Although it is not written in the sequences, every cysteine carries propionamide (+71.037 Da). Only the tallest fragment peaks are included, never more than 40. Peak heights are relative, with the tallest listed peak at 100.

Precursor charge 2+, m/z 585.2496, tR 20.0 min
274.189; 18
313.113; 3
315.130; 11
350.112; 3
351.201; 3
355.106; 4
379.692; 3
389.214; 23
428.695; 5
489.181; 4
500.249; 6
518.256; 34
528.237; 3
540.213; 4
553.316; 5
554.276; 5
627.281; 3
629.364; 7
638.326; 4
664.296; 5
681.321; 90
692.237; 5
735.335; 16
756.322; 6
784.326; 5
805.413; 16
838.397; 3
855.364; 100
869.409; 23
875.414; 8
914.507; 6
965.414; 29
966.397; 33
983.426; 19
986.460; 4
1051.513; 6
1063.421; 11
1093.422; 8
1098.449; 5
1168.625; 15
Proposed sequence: ADQCYEDVR (prob. 99%)
Mods: only the fixed ones
Chemical formula: C47H72N14O19S
Calculated monoisotopic mass: 1168.4819 Da
Intensity explained: 67%
Bonds covered: 7 of 8
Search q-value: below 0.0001
Protein's organism: Homo sapiens
Residues the ladder does not order: V8-R9
Ions assigned: 274.189 y2 | 315.130 b3 | 389.214 y3 | 489.181 b4 | 500.249 y4-18 | 518.256 y4 | 664.296 y5-17 | 681.321 y5 | 855.364 y6 | 965.414 y7-18 | 966.397 y7-17 | 983.426 y7 | 1098.449 y8

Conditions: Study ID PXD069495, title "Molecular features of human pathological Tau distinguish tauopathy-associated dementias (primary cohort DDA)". Organism of origin: Homo sapiens. Sample details: material: cerebral cortex; clinical group: Alzheimer disease; extract: sarkosyl-insoluble fraction. Proteolysis was carried out with trypsin. Data acquired on timsTOF Pro.